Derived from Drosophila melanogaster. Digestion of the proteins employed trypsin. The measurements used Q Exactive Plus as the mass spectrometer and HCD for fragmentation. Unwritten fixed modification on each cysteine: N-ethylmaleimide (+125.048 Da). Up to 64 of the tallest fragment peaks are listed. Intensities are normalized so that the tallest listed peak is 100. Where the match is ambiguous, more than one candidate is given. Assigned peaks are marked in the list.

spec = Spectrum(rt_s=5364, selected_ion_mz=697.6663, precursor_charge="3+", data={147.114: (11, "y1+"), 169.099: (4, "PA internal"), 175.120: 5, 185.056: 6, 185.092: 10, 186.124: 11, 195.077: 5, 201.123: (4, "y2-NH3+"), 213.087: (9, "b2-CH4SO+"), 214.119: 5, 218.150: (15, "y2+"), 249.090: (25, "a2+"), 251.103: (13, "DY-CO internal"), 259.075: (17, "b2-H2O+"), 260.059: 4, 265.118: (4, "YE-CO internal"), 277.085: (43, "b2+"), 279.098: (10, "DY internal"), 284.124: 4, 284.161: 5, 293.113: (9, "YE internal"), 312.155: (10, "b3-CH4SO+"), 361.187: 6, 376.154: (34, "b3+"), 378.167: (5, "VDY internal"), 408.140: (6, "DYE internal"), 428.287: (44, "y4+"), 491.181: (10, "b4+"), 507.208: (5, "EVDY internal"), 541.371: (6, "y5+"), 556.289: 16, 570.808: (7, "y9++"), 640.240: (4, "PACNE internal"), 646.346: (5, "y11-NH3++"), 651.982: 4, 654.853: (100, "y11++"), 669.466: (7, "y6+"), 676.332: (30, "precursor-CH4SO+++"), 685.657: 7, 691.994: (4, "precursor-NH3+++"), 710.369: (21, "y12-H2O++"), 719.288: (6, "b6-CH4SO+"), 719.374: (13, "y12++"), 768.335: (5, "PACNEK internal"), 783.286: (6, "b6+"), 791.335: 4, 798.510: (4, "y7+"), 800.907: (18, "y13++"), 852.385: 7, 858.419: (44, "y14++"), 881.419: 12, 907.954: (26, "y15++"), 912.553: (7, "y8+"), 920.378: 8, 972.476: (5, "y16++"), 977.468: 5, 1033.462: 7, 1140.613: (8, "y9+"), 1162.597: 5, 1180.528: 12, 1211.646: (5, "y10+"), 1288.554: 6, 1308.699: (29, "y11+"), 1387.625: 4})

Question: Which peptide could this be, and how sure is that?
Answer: {"M(+15.99)EVDYEPACNEKIPLAK": "99%"}

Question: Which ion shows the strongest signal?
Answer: m/z 654.853 is identified as y11++, representing the last 11 residues (PACNEKIPLAK), charge 2+.